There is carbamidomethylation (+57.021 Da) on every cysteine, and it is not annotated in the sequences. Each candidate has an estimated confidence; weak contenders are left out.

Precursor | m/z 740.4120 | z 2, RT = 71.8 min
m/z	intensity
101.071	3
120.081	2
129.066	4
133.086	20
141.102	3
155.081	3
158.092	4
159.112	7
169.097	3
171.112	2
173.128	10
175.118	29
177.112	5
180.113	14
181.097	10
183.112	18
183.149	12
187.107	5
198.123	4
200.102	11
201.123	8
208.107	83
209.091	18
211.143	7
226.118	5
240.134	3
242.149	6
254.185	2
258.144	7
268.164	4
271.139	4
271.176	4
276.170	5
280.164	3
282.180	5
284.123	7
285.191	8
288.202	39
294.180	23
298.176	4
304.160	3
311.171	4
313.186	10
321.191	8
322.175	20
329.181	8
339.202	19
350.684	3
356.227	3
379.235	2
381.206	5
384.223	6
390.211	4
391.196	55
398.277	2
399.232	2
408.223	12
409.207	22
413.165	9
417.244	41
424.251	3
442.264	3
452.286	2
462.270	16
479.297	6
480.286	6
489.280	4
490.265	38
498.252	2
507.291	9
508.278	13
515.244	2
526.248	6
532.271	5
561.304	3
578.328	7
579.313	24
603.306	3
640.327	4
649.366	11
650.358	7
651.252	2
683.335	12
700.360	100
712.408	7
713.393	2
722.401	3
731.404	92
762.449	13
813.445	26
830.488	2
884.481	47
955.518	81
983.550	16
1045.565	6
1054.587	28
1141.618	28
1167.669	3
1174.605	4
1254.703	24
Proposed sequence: QPISVAAIPADELR
Confidence: confident, 99%
Could also be: none found
PTMs: none
Formula: C65H110N18O21
Error: +0.1 ppm
Bond coverage: 12 of 13
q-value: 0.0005
Cleavage: one end was not made by the enzyme
Residues whose order the peaks leave open: Q1-P2
Interpreted peaks:
  101.071 a1
  141.102 internal PA-CO
  158.092 y1-NH3
  159.112 internal SV-CO
  169.097 internal PA
  171.112 internal VA
  173.128 internal IS-CO
  175.118 y1
  183.112 internal IS-H2O
  183.149 internal PI-CO
  187.107 internal SV
  198.123 a2
  201.123 internal IS
  208.107 b2-H2O
  209.091 b2-NH3
  211.143 internal PI
  226.118 b2
  240.134 internal SVA-H2O
  242.149 internal VAA
  258.144 internal SVA
  271.176 y2-NH3
  280.164 internal PIS-H2O
  282.180 internal AIP
  284.123 internal PAD
  288.202 y2
  298.176 internal PIS
  321.191 b3-H2O
  322.175 b3-NH3
  329.181 internal SVAA
  339.202 b3
  399.232 y3-H2O
  408.223 b4-H2O
  409.207 b4-NH3
  413.165 internal PADE
  417.244 y3
  507.291 b5-H2O
  508.278 b5-NH3
  515.244 y4-NH3
  526.248 internal PADEL
  532.271 y4
  578.328 b6-H2O
  579.313 b6-NH3
  603.306 y5
  649.366 b7-H2O
  683.335 y6-NH3
  700.360 y6
  731.404 prec-H2O 2+
  762.449 b8-H2O
  813.445 y7
  884.481 y8
  955.518 y9
  1045.565 b11-H2O
  1054.587 y10
  1141.618 y11
  1174.605 b12-H2O
  1254.703 y12

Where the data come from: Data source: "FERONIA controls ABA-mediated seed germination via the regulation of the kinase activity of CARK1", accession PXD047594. The sample originates from Arabidopsis thaliana. Proteins were proteolysed with trypsin. Precursors were fragmented using HCD; instrument: Q Exactive HF.